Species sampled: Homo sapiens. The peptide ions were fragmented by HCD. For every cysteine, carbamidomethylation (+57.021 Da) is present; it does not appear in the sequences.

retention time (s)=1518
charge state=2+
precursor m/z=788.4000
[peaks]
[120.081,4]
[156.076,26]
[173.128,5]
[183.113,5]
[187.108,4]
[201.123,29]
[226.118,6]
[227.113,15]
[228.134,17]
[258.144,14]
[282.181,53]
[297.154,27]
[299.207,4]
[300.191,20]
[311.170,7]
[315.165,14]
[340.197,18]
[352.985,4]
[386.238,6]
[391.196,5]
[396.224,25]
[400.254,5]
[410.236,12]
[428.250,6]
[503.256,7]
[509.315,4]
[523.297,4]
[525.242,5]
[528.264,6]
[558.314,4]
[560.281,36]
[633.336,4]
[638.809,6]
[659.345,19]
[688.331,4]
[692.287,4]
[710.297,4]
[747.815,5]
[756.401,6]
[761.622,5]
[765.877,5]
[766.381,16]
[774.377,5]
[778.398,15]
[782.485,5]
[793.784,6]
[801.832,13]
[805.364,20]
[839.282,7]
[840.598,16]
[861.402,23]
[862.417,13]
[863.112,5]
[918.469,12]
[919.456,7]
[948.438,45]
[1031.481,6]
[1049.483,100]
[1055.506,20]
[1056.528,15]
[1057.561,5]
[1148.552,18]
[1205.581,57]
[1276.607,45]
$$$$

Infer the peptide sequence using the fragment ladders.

Precursor (2+) at m/z 788.4000: neutral mass 1574.785 Da.

y series from the C-terminal end, starting value H2O + H+ (19.018):
y1 156.076: +137.058 = H
y2 227.113: +71.037 = A
y3 340.197: +113.084 = L/I
y4 503.256: +163.059 = Y
y5 560.281: +57.025 = G
y6 659.345: +99.064 = V
y7 774.377: +115.032 = maybe D
y8 861.402: +87.025 = S
y9 948.438: +87.036 = S
y10 1049.483: +101.045 = T
y11 1148.552: +99.069 = V
y12 1205.581: +57.029 = G
y13 1276.607: +71.026 = A
Going from the last y ion to the whole peptide (MH+): 299.19 = an open gap

b fragments, read from the N-terminus, starting with one proton (1.007):
b2 201.123: +200.116 = a gap (could be L/I + S, or T + V, in either order)
b3 300.191: +99.068 = V
b(n) 428.250: +128.059 = a gap (could be Q, or A + G, in either order)

That gives (200.116 Da)VAGVTSS(115.032 Da)VGYLAH; these steps do not settle the rest. L stands for leucine or isoleucine, which have the same mass.

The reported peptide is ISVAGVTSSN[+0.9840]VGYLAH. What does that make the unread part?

200.116 = IS (calculated 200.116)
115.032 = N[+0.9840] (calculated 115.027)
The peptide's calculated mass is 1574.794 Da.

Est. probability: 0.99
Peak assignments:
156.076: y1
227.113: y2
340.197: y3
503.256: y4
560.281: y5
659.345: y6
774.377: y7
861.402: y8
948.438: y9
1049.483: y10
525.242: y10++
1148.552: y11
1205.581: y12
1276.607: y13
638.809: y13++
201.123: b2
300.191: b3
428.250: b5
1031.481: y10-H2O
183.113: b2-H2O
282.181: b3-H2O
410.236: b5-H2O
509.315: b6-H2O
1056.528: b12-NH3
173.128: a2
400.254: a5
187.108: internal-SV
228.134: internal-VAG
258.144: internal-SVA
315.165: internal-SVAG